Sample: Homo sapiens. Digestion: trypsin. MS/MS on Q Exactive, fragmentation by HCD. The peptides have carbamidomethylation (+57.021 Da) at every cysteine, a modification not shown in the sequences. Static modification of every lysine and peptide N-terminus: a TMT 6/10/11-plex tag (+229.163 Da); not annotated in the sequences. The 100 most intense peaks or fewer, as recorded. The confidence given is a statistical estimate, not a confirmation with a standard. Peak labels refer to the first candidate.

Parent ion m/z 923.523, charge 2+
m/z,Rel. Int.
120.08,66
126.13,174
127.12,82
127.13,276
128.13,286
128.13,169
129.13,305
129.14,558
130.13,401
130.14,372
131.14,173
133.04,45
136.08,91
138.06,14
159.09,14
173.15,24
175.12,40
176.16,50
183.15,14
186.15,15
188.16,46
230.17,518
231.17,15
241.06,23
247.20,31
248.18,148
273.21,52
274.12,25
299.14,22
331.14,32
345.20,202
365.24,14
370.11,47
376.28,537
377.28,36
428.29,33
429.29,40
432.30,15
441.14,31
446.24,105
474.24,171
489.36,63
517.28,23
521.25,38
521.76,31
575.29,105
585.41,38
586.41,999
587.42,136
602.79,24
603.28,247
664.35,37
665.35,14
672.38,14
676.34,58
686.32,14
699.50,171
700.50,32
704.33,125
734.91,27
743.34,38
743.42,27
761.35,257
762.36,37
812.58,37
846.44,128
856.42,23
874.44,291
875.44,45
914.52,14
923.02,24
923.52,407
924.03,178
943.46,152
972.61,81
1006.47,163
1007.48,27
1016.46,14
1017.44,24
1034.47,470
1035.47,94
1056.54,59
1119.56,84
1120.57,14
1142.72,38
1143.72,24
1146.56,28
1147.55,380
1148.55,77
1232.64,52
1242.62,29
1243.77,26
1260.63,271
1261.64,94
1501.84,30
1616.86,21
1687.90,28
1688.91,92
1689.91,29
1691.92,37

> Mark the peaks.
376.28 [y1 +K] | 489.36 [y2 +L] | 586.41 [y3 +P] | 699.50 [y4 +L] | 812.58 [y5 +L] | 972.61 [y6 +C] | 1142.72 [y8 +GL] | 1243.77 [y9 +T] | 1501.84 [y11 +EE] | 345.20 [b1 +D] | 474.24 [b2 +E] | 603.28 [b3 +E] | 704.33 [b4 +T] | 761.35 [b5 +G] | 874.44 [b6 +L] | 1034.47 [b7 +C] | 1147.55 [b8 +L] | 1260.63 [b9 +L] | 686.32 [b4-H2O] | 743.34 [b5-H2O] | 856.42 [b6-H2O] | 1016.46 [b7-H2O] | 1242.62 [b9-H2O] | 446.24 [a2] | 575.29 [a3] | 676.34 [a4] | 846.44 [a6] | 1006.47 [a7] | 1119.56 [a8] | 1232.64 [a9] | 914.52 [prec-H2O(2+)] | 923.52 [prec(2+)] | 274.12 [internal LC] | 331.14 [internal GLC] | 133.04 [Imm-C(cam)] | 230.17 [cleaved tag] | 126.13 [reporter] | 127.12 [reporter] | 127.13 [reporter] | 128.13 [reporter] | 128.13 [reporter] | 129.13 [reporter] | 129.14 [reporter] | 130.13 [reporter] | 130.14 [reporter] | 131.14 [reporter] | 231.17 [cleaved tag 13C] | 377.28 [y1 13C] | 587.42 [y3 13C] | 700.50 [y4 13C] | 762.36 [b5 13C] | 875.44 [b6 13C] | 924.03 [prec(2+) 13C] | 1007.48 [a7 13C] | 1035.47 [b7 13C] | 1120.57 [a8 13C] | 1143.72 [y8 13C] | 1148.55 [b8 13C] | 1261.64 [b9 13C]

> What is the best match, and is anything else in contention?
DEETGLCLLPLK
Match confidence: near certain, 99%
Other candidates: none in contention

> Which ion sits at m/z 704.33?
m/z 704.33 corresponds to b4, i.e. the first 4 residues (DEET), charge 1+.

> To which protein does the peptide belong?
Desmoplakin (DSP, P15924), residues 2436 to 2447.

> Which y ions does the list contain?
y1, y2, y3, y4, y5, y6, y8, y9 and y11.

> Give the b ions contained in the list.
b1, b2, b3, b4, b5, b6, b7, b8 and b9.